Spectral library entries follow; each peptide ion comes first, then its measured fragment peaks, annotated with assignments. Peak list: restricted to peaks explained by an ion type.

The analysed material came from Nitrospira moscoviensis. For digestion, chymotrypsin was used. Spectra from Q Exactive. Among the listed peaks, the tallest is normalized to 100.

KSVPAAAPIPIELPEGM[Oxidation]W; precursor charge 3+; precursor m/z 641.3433
159.092,46 immonium W
199.108,22 b2-NH3
205.098,30 y1
240.135,26 internal-PAA
268.165,8 internal-VPA
284.125,34 internal-PEG
297.192,9 b3-H2O
308.197,5 internal-PIP
311.173,34 internal-PAAA
313.189,12 b7 2+
315.205,11 b3
340.189,57 internal-PIE
345.157,6 y3-CH4SO
352.131,9 y2
353.221,6 internal-AAPI
361.714,7 b8 2+
408.225,10 internal-PAAAP
409.157,7 y3
431.160,42 internal-PEGM[Oxidation]
453.273,33 internal-IPIE
466.785,5 b10 2+
521.312,14 internal-PAAAPI
536.319,8 b6-H2O
550.322,6 internal-PIPIE
554.331,25 b6
571.254,26 y5-CH4SO
597.372,9 a7
607.360,25 b7-H2O
625.368,100 b7
635.249,51 y5
679.374,9 internal-PIELPE
684.338,10 y6-CH4SO
722.427,8 b8
813.386,6 y7-CH4SO
817.497,8 b9-H2O
835.507,66 b9
1174.674,8 b12
Confidence: 0.99

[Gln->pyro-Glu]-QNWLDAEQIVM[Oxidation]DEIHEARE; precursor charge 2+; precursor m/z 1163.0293
173.093,3 internal-AE-CO
187.071,5 internal-DA
201.087,7 internal-AE
201.125,3 internal-LD-CO
214.155,3 internal-QI-CO
226.083,3 b2
229.119,4 internal-LD
240.098,4 internal-EQ-H2O
242.151,4 internal-QI
258.108,6 internal-EQ
300.157,5 internal-LDA
304.163,8 y2
316.115,5 internal-DAE
329.148,10 internal-AEQ
375.199,39 y3
384.167,40 a3
394.152,19 b3-H2O
395.135,18 b3-NH3
412.164,100 b3
415.199,18 internal-WLD
442.230,4 internal-AEQI
444.173,6 internal-DAEQ
486.236,6 y4-H2O
494.251,2 internal-HEAR
497.250,16 a4
504.242,24 y4
508.224,4 b4-NH3
525.245,49 b4
622.268,3 b5-H2O
623.250,11 b5-NH3
624.268,7 y5-NH3
640.274,52 b5
641.297,52 y5
711.310,28 b6
734.849,4 y12-NH3 2+
754.385,17 y6
840.352,10 b7
865.422,5 y7-H2O
883.428,29 y7
951.384,3 b8-NH3
998.455,19 y8
1064.475,3 b9-NH3
1081.492,35 b9
1145.491,16 y9
1180.562,50 b10
1226.564,3 y10-H2O
1244.555,21 y10
1293.648,22 y11-CH4SO
1357.641,10 y11
1421.707,13 y12-CH4SO
1468.694,5 y12-NH3
1485.706,7 y12
1550.742,12 y13-CH4SO
1614.738,6 y13
1621.788,10 y14-CH4SO
1685.801,5 y14
1736.809,13 y15-CH4SO
1800.822,6 y15
Confidence: 0.99

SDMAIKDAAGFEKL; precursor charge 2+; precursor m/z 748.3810
104.054,45 immonium M
120.081,100 immonium F
200.105,5 internal-AAG
203.066,14 b2
242.187,6 y2-H2O
243.171,9 y2-NH3
258.109,5 internal-DAA
260.197,38 y2
315.168,5 internal-KDA
334.107,55 b3
371.231,6 y3-H2O
377.149,6 a4
389.241,5 y3
405.144,56 b4
428.254,4 internal-AIKD
518.229,9 b5
593.326,6 y5
664.363,5 y6
735.401,9 y7
761.355,5 b7
832.402,13 b8
850.422,10 y8
903.438,5 b9
961.485,5 y9-NH3
978.527,17 y9
1091.597,7 y10
1162.629,5 y11
Confidence: 0.99